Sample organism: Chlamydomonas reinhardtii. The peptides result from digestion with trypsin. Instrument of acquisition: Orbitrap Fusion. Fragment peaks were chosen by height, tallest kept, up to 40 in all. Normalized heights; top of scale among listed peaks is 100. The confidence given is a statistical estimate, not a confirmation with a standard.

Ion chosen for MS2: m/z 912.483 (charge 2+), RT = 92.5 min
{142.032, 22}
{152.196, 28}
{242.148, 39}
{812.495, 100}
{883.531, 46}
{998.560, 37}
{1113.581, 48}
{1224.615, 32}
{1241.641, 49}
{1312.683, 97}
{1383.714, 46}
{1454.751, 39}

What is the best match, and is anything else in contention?
* LQQAAAQDDAPSVLAGLR (99%)

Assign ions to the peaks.
242.148 b2; 812.495 y8; 883.531 y9; 998.560 y10; 1113.581 y11; 1224.615 y12-NH3; 1241.641 y12; 1312.683 y13; 1383.714 y14; 1454.751 y15

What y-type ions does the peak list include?
y8, y9, y10, y11, y12, y13, y14 and y15.